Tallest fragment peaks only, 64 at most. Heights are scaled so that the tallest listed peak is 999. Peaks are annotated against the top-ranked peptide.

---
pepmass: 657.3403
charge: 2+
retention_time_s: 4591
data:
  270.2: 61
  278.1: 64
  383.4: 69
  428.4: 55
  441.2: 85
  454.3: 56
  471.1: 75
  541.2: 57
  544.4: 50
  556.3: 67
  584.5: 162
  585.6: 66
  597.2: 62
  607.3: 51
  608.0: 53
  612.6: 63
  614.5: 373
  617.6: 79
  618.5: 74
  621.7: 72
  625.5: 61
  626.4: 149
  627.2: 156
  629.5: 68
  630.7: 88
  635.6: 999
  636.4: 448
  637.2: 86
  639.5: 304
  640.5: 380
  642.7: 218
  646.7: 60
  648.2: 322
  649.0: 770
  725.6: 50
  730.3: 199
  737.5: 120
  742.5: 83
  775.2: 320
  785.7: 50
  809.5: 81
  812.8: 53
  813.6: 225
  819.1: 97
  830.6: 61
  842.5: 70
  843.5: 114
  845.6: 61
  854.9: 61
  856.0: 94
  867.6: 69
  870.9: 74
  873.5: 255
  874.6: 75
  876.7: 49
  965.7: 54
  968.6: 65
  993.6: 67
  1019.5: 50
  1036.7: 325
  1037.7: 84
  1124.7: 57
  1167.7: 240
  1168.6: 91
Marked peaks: y2 +MK at 278.1; y3 +Y at 441.2; y6 +GTM at 730.3; y7 +I at 843.5; b4 at 471.1; b5 +I at 584.5; b7 +GT at 742.5; b8 +M at 873.5; b9 +Y at 1036.7; b10 +M at 1167.7; b4-NH3 at 454.3; b7-NH3 at 725.6; b9-NH3 at 1019.5; a8 at 845.6; parent-H2O++ at 648.2; b5 isotope at 585.6; b8 isotope at 874.6; b9 isotope at 1037.7; b10 isotope at 1168.6
Plausible peptides:
1. (+43.01)-RTGLIGTMYMK: 55%

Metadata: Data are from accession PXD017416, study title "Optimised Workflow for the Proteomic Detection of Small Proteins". The sample is from Bacillus subtilis subsp. subtilis str. 168. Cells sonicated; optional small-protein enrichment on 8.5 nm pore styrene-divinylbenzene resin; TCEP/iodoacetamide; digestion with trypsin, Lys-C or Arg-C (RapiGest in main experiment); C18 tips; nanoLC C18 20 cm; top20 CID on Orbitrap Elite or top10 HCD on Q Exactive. Sample details: strain: 168 trp+; material: cells; extract: Lys-C digest; method: LTQ Orbitrap Elite, CID. Digest: trypsin. These are CID spectra. Fragment masses are of low resolution, good to about 0.5 m/z.